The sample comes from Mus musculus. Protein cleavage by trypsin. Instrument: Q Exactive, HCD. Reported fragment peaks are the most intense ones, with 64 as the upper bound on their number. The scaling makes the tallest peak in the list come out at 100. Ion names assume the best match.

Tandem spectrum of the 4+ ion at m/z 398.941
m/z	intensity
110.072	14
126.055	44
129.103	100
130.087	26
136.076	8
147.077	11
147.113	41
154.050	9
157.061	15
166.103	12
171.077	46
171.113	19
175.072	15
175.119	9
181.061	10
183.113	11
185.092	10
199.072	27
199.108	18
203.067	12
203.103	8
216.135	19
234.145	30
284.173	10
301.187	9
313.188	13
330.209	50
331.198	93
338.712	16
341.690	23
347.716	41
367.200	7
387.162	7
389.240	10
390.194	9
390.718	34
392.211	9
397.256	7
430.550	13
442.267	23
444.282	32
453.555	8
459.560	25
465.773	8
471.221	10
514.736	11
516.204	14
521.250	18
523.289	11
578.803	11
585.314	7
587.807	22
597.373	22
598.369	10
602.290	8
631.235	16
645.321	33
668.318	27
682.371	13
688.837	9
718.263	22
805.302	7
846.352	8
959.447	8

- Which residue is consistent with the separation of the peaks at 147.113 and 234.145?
  The distance between the peaks is 87.032, which fits the residue mass of serine (S), 87.032.

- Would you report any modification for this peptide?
  No reportable modification.

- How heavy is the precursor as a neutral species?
  Result 1591.735 Da; calc: (m/z − 1.00728) × 4.

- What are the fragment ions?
  m/z 147.113: y1 +K
m/z 234.145: y2 +S
m/z 331.198: y3 +P
m/z 166.103: y3^2
m/z 444.282: y4 +L
m/z 330.209: y6^2 +SK
m/z 465.773: y8^2 +RD
m/z 523.289: y9^2 +D
m/z 587.807: y10^2 +E
m/z 392.211: y10^3
m/z 645.321: y11^2 +D
m/z 430.550: y11^3
m/z 688.837: y12^2 +S
m/z 459.560: y12^3
m/z 129.103: y1-18
m/z 130.087: y1-17
m/z 216.135: y2-18
m/z 313.188: y3-18
m/z 578.803: y10-18^2
m/z 199.072: b2-18
m/z 387.162: int(DRD)
m/z 516.204: int(DEDR)

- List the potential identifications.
  ESSDEDRDSKLPSK, confident

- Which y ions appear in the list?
  y1, y2, y3, y4, y6, y8, y9, y10, y11 and y12.

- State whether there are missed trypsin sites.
  Yes; the enzyme missed 2, after R7 and K10.

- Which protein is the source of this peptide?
  Rab-like protein 6 (Rabl6, Q5U3K5), residues 636 to 649.